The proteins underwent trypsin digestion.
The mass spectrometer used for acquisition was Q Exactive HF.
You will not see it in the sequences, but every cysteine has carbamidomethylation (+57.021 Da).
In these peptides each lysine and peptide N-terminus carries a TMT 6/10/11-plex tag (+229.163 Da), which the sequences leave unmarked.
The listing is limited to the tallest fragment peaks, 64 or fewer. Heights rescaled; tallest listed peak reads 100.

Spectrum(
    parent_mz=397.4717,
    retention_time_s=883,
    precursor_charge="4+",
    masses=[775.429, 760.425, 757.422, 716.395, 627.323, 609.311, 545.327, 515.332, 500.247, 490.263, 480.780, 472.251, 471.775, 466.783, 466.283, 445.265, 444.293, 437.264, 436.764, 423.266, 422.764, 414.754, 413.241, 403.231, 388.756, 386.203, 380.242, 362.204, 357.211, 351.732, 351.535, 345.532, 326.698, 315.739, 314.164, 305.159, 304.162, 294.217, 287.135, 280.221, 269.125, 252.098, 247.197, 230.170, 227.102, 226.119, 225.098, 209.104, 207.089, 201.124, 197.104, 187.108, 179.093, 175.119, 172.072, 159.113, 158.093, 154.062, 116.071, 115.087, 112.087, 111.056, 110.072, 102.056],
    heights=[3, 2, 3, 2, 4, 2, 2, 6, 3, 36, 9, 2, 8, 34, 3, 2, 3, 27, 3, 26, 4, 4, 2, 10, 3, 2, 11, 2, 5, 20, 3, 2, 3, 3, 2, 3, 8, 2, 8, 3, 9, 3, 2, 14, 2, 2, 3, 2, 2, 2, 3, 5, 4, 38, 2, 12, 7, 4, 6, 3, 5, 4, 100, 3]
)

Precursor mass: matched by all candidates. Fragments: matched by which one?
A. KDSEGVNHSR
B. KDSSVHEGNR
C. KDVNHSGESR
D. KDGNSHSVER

Choice D, KDGNSHSVER. How many b and y ions does each candidate match? 3 for A, 3 for B, 3 for C and 11 for D.

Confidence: high
Marked peaks:
175.119,y1+
304.162,y2+
403.231,y3+
490.263,y4+
627.323,y5+
314.164,y5++
294.217,b1++
351.732,b2++
380.242,b3++
437.264,b4++
480.780,b5++
158.093,y1-NH3+
287.135,y2-NH3+
386.203,y3-NH3+
472.251,y4-H2O+
609.311,y5-H2O+
305.159,y5-H2O++
471.775,b5-H2O++
159.113,int(SV-CO)
172.072,int(GN)
187.108,int(SV)
197.104,int(SH-CO)
207.089,int(SH-H2O)
225.098,int(SH)
102.056,Imm-E
110.072,Imm-H
112.087,Imm-R-NH3
230.170,intact tag